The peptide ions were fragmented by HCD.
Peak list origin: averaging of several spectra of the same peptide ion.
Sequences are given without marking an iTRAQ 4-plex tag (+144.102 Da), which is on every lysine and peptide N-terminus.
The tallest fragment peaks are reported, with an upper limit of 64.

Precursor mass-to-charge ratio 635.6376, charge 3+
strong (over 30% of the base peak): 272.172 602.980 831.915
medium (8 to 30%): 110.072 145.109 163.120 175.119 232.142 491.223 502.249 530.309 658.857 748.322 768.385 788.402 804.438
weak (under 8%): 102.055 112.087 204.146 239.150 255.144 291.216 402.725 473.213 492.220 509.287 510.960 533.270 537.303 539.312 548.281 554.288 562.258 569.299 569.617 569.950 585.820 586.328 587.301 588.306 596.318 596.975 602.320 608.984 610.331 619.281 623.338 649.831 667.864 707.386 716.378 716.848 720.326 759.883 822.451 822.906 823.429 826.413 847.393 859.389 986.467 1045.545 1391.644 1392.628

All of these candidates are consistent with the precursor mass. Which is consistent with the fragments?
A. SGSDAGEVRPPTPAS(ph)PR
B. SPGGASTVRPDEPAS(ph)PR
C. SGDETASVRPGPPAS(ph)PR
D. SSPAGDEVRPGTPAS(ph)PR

A, i.e. SGSDAGEVRPPTPAS(ph)PR. Counting the matched b and y ions gives 10 for A, 5 for B, 4 for C and 4 for D.

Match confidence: very strong, 98%
Peak assignments: [(102.055, "imm(E)"), (112.087, "imm(R-NH3)"), (145.109, "cleaved tag"), (175.119, "y1"), (204.146, "a1"), (232.142, "b1"), (255.144, "y2-NH3"), (272.172, "y2"), (402.725, "y8-H3PO4++"), (473.213, "b4-H2O"), (491.223, "b4"), (492.220, "b4 M+1"), (502.249, "b9++"), (509.287, "y5-H3PO4"), (530.309, "y10-H3PO4++"), (562.258, "b5"), (602.980, "prec-H3PO4+++"), (610.331, "y6-H3PO4"), (619.281, "b6"), (623.338, "y12-H3PO4++"), (649.831, "b12++"), (658.857, "y13-H3PO4++"), (707.386, "y7-H3PO4"), (716.378, "y14-H3PO4++"), (720.326, "a7"), (748.322, "b7"), (759.883, "y15-H3PO4++"), (768.385, "b15-H3PO4++"), (788.402, "y16-H3PO4++"), (804.438, "y8-H3PO4"), (847.393, "b8"), (986.467, "b9-NH3")]